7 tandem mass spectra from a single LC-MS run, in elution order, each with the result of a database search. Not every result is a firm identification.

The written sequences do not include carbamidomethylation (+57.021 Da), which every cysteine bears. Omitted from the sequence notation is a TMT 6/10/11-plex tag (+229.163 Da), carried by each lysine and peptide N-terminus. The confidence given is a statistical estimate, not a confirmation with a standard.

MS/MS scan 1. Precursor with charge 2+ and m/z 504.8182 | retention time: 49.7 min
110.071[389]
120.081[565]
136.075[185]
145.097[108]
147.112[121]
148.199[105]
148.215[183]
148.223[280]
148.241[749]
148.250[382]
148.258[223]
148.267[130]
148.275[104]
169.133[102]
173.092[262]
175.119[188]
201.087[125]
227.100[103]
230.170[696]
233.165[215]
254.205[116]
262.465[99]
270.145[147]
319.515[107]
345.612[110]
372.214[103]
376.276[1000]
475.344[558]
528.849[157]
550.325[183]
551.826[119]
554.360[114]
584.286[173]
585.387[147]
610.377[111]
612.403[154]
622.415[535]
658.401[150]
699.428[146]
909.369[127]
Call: not identified

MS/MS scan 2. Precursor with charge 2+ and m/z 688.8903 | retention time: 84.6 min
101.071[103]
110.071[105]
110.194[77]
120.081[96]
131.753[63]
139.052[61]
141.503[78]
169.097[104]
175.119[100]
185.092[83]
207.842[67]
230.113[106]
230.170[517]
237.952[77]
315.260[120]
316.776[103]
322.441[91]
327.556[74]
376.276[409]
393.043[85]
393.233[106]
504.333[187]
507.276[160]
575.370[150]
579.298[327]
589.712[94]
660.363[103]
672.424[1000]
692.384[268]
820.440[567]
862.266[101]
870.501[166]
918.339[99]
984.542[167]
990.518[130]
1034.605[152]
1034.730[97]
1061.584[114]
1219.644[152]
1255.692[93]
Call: YNPIGESVLR [favoured, 80%]
Identified fragments:
y_1 175.119
intact tag 230.170
b_1 393.233
b_2 507.276
y_6 660.363
y_8 870.501
y_9 984.542
b_7 990.518

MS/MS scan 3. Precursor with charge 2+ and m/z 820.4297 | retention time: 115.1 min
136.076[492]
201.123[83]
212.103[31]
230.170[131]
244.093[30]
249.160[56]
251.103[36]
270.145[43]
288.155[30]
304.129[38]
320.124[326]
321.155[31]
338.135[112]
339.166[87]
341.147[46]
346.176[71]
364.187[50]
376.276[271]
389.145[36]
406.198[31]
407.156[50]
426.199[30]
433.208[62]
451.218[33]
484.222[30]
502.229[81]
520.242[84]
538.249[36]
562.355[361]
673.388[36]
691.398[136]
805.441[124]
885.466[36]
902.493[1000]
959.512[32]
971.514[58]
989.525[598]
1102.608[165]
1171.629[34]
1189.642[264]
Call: no reliable match

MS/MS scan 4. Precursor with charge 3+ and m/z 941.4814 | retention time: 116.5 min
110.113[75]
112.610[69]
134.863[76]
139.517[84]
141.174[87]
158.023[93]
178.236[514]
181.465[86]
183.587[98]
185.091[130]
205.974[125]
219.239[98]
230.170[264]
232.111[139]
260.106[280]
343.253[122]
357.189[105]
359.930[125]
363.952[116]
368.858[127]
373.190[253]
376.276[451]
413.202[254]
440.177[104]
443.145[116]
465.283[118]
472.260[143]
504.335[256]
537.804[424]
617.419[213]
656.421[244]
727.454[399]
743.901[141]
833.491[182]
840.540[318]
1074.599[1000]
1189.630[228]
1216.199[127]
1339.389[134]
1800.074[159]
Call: no confident match

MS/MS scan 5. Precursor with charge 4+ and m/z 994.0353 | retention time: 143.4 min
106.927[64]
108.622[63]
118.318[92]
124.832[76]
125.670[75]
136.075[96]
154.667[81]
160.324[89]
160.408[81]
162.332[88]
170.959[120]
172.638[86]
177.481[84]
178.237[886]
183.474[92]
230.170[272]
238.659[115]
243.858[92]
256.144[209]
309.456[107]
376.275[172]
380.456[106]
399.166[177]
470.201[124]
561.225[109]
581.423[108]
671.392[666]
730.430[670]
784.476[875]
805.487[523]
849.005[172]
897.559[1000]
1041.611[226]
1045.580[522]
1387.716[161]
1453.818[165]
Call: not identified

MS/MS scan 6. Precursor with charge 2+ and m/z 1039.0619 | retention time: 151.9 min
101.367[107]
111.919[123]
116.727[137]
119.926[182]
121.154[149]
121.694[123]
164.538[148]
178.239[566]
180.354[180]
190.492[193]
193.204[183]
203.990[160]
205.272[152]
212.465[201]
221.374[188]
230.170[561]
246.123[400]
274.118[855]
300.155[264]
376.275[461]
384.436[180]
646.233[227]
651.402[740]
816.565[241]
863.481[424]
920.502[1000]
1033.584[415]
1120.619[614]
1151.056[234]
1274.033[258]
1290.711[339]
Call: none found

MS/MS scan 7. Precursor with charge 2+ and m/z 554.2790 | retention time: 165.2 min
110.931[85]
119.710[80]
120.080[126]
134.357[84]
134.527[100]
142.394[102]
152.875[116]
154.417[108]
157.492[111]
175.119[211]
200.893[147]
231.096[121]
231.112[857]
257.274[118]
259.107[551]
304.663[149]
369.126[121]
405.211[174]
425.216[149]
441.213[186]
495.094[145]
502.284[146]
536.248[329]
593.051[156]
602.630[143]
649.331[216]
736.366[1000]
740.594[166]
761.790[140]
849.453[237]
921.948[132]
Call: no reliable match

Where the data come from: The biological material was derived from Felis catus. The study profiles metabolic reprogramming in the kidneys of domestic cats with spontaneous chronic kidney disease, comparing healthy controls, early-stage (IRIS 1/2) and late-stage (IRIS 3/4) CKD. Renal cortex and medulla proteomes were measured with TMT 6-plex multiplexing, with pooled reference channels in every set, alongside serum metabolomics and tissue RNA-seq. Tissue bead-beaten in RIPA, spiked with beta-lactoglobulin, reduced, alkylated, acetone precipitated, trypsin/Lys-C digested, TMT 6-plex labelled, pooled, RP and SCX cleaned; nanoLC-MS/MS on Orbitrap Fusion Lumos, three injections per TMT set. Sample details: material: kidney medulla. For digestion, trypsin was used. The experiment used Orbitrap Fusion Lumos as its mass spectrometer.